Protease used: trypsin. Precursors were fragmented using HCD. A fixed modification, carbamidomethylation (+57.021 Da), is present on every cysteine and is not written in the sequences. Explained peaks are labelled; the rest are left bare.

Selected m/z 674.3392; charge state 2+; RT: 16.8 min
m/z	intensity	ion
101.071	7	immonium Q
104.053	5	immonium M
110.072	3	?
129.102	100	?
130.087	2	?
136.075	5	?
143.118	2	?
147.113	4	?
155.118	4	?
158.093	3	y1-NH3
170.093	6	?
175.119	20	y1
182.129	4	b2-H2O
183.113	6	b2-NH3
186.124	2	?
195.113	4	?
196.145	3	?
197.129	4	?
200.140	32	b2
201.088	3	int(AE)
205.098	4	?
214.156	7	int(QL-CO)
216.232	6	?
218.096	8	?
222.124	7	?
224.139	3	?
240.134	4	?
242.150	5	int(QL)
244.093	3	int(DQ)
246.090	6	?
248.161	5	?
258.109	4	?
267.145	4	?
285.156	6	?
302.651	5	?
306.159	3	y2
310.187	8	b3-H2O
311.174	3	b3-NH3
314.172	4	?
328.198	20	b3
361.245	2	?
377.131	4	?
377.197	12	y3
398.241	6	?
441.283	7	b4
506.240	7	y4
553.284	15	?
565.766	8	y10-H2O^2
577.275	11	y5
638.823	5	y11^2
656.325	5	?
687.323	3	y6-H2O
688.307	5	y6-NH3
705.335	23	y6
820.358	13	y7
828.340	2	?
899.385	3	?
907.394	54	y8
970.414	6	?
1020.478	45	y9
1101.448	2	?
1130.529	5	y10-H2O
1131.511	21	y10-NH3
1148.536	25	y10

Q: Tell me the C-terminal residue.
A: Arginine, i.e. R.

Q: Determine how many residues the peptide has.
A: A total of 12 residues.

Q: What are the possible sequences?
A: {"AKQLSDQAEAMR": "99%"}
Another precursor seems to contribute: NMMAACDPSHGR, charge 2, m/z 673.77; its peaks: b2 246.090, b3 377.131, y5 553.284, y7 828.340, y8 899.385, y9 970.414